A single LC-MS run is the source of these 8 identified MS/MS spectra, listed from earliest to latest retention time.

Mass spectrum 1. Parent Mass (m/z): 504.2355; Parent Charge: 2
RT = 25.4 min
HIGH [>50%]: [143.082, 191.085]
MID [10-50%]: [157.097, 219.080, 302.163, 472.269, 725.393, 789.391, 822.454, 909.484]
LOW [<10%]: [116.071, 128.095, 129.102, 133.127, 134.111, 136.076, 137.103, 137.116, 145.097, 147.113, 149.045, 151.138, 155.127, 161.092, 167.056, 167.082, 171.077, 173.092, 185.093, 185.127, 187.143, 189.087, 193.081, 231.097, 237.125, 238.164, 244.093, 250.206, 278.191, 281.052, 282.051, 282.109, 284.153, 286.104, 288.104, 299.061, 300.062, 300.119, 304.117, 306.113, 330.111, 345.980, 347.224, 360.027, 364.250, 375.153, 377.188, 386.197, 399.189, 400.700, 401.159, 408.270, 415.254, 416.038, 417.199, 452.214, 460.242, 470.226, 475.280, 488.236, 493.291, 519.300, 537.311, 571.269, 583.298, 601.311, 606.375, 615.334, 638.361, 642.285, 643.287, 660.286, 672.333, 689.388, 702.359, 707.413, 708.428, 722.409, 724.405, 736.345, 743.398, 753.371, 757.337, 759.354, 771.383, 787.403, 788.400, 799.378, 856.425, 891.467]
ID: SMSTEGLM(+15.99)K(+8.01)
Estimated probability: 99%
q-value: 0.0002 | Protein's organism: Homo sapiens
Peak identities: y1-H2O+ (137.116) | y1+ (155.127) | a2+ (191.085) | b2+ (219.080) | y2-CH4SO+ (238.164) | y2-H2O+ (284.153) | b3-H2O+ (288.104) | y2+ (302.163) | b3+ (306.113) | int(STEG) (375.153) | y7-H2O++ (386.197) | y4-CH4SO+ (408.270) | y4+ (472.269) | y5-CH4SO+ (537.311) | y5-H2O+ (583.298) | y5+ (601.311) | y6-CH4SO+ (638.361) | y6+ (702.359) | y7-CH4SO+ (725.393) | y7-H2O+ (771.383) | y7+ (789.391)

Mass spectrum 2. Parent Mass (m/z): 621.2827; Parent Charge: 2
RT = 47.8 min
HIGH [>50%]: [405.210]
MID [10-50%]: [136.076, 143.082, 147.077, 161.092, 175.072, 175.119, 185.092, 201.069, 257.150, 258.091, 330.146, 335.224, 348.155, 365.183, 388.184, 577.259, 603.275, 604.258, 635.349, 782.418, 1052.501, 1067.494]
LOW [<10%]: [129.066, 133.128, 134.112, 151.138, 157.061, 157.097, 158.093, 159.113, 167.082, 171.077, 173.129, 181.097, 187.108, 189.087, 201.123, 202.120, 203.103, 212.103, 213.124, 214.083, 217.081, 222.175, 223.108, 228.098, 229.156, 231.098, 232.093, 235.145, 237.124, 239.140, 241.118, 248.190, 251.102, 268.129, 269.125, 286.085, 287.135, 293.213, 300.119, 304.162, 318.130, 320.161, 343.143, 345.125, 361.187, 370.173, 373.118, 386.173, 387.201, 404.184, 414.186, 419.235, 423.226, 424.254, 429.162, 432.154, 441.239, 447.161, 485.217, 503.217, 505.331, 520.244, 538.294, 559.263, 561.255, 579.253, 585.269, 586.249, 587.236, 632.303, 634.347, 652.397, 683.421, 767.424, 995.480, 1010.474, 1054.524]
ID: SSGC[+125.0477]FPNMAAK[+4.0251]
Estimated probability: 90%
Protein's organism: Homo sapiens
Peak identities: y1-H2O+ (133.128) | y1-NH3+ (134.112) | a2+ (147.077) | y1+ (151.138) | b2-H2O+ (157.061) | b2+ (175.072) | b3-H2O+ (214.083) | y2+ (222.175) | b3+ (232.093) | y3+ (293.213) | y4+ (424.254) | y5+ (538.294) | y6+ (635.349) | y7+ (782.418) | y8+ (1010.474) | y9+ (1067.494)

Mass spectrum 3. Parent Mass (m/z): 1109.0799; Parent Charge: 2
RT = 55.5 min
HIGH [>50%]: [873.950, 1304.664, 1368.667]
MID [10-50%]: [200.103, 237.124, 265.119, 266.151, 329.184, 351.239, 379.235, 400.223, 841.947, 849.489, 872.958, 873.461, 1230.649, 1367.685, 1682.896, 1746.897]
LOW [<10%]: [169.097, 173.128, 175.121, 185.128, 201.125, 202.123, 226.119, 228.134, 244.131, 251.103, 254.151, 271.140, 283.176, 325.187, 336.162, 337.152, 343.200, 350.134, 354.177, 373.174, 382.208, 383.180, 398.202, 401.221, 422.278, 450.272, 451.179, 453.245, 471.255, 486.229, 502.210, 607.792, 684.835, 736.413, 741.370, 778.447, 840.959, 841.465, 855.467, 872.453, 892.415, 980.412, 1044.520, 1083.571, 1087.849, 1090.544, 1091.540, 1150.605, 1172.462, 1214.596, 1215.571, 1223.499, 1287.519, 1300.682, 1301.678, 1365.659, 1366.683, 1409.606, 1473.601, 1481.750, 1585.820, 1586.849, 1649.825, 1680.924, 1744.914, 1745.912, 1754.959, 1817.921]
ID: TVQAAPPALPGPPGAPVNM(+15.99)YSR(+10.01)
Estimated probability: 90%
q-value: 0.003 | Protein's organism: Homo sapiens
Peak identities: int(AP) (169.097) | a2+ (173.128) | y1+ (185.128) | int(QA) (200.103) | b2+ (201.125) | int(PGA) (226.119) | int(VQ) (228.134) | int(YS) (251.103) | y2-H2O+ (254.151) | int(APP) (266.151) | int(QAA) (271.140) | int(GAPV) (325.187) | b3+ (329.184) | int(PPAL) (379.235) | b4-H2O+ (382.208) | b4+ (400.223) | b5-H2O+ (453.245) | b5+ (471.255) | y11++ (607.792) | y13++ (684.835) | b8+ (736.413) | y14++ (741.370) | y17-CH4SO++ (841.947) | b9+ (849.489) | y17++ (873.950) | y7+ (892.415) | b12-NH3+ (1083.571) | y11+ (1214.596) | y13-CH4SO+ (1304.664) | y13+ (1368.667) | y14+ (1481.750) | y16+ (1649.825) | y17-CH4SO+ (1682.896) | y17+ (1746.897) | y18+ (1817.921)

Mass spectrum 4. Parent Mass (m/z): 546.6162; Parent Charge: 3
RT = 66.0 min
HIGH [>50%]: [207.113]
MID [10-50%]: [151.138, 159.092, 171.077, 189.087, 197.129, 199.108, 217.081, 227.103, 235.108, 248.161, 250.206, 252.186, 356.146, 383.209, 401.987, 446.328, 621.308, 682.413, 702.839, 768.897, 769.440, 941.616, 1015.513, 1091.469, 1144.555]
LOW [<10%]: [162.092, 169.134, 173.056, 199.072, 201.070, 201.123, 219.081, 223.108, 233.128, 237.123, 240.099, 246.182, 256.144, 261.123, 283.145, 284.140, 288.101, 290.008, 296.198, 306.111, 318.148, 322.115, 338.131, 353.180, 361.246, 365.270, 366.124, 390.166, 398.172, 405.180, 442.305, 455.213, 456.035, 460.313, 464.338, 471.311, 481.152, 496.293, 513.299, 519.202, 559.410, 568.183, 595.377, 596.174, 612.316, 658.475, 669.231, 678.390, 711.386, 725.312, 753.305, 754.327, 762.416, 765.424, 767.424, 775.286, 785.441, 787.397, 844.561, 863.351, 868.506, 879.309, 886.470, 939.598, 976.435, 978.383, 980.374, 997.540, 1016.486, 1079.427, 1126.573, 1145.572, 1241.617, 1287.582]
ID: TDDC[+125.0477]HPWVLPVVK[+4.0251]
Estimated probability: 90%
Protein's organism: Homo sapiens
Peak identities: y1+ (151.138) | immonium W (159.092) | a2+ (189.087) | b2-H2O+ (199.072) | b2+ (217.081) | y2+ (250.206) | int(PVV) (296.198) | int(PWV) (383.209) | y4+ (446.328) | y8++ (471.311) | int(DC[+125.0477]H) (481.152) | int(PWVL) (496.293) | y5+ (559.410) | int(DDC[+125.0477]H) (596.174) | y6+ (658.475) | y11++ (711.386) | y12++ (768.897) | y7+ (844.561) | y8+ (941.616) | b8+ (1079.427)

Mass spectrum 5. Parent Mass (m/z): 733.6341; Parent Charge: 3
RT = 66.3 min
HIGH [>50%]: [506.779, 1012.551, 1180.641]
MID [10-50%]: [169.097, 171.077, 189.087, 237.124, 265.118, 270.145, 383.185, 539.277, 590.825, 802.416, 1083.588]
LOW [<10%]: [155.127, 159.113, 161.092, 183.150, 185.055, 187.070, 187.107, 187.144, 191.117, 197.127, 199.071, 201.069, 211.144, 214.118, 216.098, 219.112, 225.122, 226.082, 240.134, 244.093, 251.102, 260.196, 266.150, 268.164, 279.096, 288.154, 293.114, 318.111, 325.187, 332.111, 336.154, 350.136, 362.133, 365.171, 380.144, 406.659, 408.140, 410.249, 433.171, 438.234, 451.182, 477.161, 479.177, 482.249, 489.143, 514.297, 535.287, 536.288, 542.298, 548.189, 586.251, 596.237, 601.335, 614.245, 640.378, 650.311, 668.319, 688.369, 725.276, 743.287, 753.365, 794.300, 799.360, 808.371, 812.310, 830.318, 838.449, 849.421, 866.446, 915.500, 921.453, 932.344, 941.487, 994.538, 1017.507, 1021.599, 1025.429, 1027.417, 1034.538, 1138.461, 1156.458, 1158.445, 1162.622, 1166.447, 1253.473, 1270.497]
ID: TYADYESVNEC[+125.0477]MEGVC[+125.0477]K[+8.0142]
Estimated probability: 90%
Protein's organism: Homo sapiens
Peak identities: y1+ (155.127) | a2+ (237.124) | b2+ (265.118) | y4++ (270.145) | int(MEG) (318.111) | b3+ (336.154) | int(YAD) (350.136) | int(YES-H2O) (362.133) | y2-H2O+ (365.171) | int(YES) (380.144) | y2+ (383.185) | int(DYE) (408.140) | b4-H2O+ (433.171) | b4+ (451.182) | int(ADYE) (479.177) | y3+ (482.249) | int(EC[+125.0477]M) (489.143) | y4+ (539.277) | a5+ (586.251) | b5-H2O+ (596.237) | b5+ (614.245) | y5-H2O+ (650.311) | y5+ (668.319) | b6-H2O+ (725.276) | b6+ (743.287) | y6+ (799.360) | b7-H2O+ (812.310) | b7+ (830.318) | b9-H2O+ (1025.429) | y7+ (1027.417) | y8-H2O+ (1138.461) | y8+ (1156.458) | y9-NH3+ (1253.473) | y9+ (1270.497)

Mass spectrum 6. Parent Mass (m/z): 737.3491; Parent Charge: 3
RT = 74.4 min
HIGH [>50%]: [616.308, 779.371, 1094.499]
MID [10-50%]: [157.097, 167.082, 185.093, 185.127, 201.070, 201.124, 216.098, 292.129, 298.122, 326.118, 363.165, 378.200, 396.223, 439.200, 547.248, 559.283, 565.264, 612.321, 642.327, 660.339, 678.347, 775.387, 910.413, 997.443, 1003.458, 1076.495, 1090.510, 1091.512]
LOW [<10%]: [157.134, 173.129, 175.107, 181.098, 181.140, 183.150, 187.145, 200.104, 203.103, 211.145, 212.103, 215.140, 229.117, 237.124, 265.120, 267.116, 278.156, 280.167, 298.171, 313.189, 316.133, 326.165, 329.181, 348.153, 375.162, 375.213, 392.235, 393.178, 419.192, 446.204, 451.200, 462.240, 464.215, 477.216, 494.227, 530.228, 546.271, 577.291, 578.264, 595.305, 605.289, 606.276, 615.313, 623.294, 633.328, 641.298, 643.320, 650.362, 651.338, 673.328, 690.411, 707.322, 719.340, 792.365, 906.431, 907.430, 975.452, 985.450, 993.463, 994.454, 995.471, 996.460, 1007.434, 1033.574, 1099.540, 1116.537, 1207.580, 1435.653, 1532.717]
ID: TTYQALPC[+125.0477]LPSMYGYPNR[+10.0083]
Estimated probability: 90%
Protein's organism: Homo sapiens
Peak identities: a2+ (175.107) | int(LP-CO) (183.150) | b2-H2O+ (185.093) | y1+ (185.127) | int(QA) (200.104) | b2+ (203.103) | int(LP) (211.145) | int(PN) (212.103) | int(TY-CO) (237.124) | int(TY) (265.120) | int(YQ) (292.129) | int(PC[+125.0477]-CO) (298.122) | int(QAL) (313.189) | int(PSM) (316.133) | int(PC[+125.0477]) (326.118) | b3-H2O+ (348.153) | int(YQA) (363.165) | int(TYQ) (393.178) | y3+ (396.223) | int(LPC[+125.0477]) (439.200) | int(TYQA) (464.215) | b4+ (494.227) | b5-H2O+ (547.248) | y4+ (559.283) | b5+ (565.264) | y5+ (616.308) | b6-H2O+ (660.339) | b6+ (678.347) | y6+ (779.371) | y7+ (910.413) | b8-H2O+ (985.450) | y16-H2O++ (995.471) | y8+ (997.443) | b8+ (1003.458) | y9-H2O+ (1076.495) | y9+ (1094.499) | b9+ (1116.537) | y10+ (1207.580)

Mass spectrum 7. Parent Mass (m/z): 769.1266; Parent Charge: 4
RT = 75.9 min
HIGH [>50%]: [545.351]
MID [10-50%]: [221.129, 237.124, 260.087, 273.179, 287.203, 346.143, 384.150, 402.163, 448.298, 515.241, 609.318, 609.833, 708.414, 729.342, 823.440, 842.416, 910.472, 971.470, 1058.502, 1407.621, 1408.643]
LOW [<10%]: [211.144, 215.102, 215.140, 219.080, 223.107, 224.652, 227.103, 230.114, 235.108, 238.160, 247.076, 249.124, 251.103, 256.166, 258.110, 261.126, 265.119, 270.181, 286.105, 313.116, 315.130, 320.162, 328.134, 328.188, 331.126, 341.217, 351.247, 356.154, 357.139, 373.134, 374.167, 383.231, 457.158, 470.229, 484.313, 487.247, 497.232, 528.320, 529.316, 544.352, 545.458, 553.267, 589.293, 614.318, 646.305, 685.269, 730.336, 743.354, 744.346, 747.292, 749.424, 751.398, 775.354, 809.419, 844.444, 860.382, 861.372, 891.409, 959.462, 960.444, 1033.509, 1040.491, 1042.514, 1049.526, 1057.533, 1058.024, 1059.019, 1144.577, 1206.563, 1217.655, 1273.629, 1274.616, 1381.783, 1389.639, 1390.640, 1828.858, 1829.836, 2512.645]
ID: SGDAAIVDMVPGK[+4.0251]PMC[+125.0477]VESFSDYPPLGR[+6.0201]
Estimated probability: 90%
Peak identities: int(PL) (211.144) | int(VD) (215.102) | int(DM-CO) (219.080) | y4++ (224.652) | int(SF) (235.108) | y2+ (238.160) | int(DM) (247.076) | int(AAI) (256.166) | int(DAA) (258.110) | b3+ (260.087) | int(YP) (261.126) | y5++ (273.179) | int(PGK[+4.0251]) (287.203) | b4-H2O+ (313.116) | int(GDAA) (315.130) | int(C[+125.0477]V) (328.134) | int(IVD) (328.188) | b4+ (331.126) | int(VDM) (346.143) | y3+ (351.247) | a5+ (374.167) | b5-H2O+ (384.150) | b5+ (402.163) | y4+ (448.298) | int(PMC[+125.0477]) (457.158) | b6-H2O+ (497.232) | b6+ (515.241) | y5-NH3+ (528.320) | y5+ (545.351) | b7+ (614.318) | int(PMC[+125.0477]VE) (685.269) | y6+ (708.414) | b8+ (729.342) | int(PGK[+4.0251]PMC[+125.0477]) (743.354) | y7+ (823.440) | b9+ (860.382) | y8+ (910.472) | b10+ (959.462) | y9+ (1057.533) | y18++ (1058.024) | y10+ (1144.577) | y11+ (1273.629)

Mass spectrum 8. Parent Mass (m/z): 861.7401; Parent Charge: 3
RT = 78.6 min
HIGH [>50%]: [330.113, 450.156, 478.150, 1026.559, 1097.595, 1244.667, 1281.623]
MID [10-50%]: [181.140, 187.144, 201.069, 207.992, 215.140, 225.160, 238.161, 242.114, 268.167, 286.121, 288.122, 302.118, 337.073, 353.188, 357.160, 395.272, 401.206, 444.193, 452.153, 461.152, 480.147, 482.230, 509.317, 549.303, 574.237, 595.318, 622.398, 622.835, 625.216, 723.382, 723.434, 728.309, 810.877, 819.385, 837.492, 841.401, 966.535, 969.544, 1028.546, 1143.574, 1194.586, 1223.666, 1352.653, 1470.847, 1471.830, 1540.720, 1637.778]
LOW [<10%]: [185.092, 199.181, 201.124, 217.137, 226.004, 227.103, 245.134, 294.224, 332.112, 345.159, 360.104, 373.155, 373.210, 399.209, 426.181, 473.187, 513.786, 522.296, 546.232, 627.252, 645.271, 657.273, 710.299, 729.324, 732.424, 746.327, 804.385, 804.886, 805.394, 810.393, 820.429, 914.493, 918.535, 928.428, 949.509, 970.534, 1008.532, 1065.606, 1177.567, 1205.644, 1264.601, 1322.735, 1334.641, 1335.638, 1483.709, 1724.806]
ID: TC[+125.0477]MIATISPGMASC[+125.0477]ENTLNTLR[+6.0201]
Estimated probability: 90%
Protein's organism: Homo sapiens
Peak identities: y1+ (181.140) | int(SPG) (242.114) | int(PGM) (286.121) | y2+ (294.224) | a2+ (302.118) | b2+ (330.113) | int(PGMA) (357.160) | int(SPGM) (373.155) | int(ATIS) (373.210) | y3+ (395.272) | int(PGMAS) (444.193) | b3+ (461.152) | int(C[+125.0477]MI) (473.187) | y4+ (509.317) | b4+ (574.237) | y5+ (622.398) | b5+ (645.271) | b6-H2O+ (728.309) | b6+ (746.327) | y14-H2O++ (810.393) | y14-NH3++ (810.877) | y14++ (819.385) | y7+ (837.492) | b7-H2O+ (841.401) | b8-H2O+ (928.428) | y8-NH3+ (949.509) | y8+ (966.535) | y9-NH3+ (1177.567) | y9+ (1194.586) | y10-NH3+ (1264.601) | y10+ (1281.623) | y11-H2O+ (1334.641) | y11-NH3+ (1335.638) | y11+ (1352.653) | y12+ (1483.709) | y13+ (1540.720) | y14+ (1637.778) | y15+ (1724.806)

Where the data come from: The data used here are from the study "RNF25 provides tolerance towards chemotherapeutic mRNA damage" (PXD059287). Sample: Homo sapiens. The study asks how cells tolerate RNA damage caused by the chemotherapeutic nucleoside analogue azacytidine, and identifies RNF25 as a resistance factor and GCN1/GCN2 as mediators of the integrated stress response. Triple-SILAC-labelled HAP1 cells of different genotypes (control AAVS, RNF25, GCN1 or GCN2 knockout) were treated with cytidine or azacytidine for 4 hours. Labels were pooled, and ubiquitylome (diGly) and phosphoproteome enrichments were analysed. Proteolysis: trypsin. Data were collected with HCD fragmentation on Q Exactive Plus.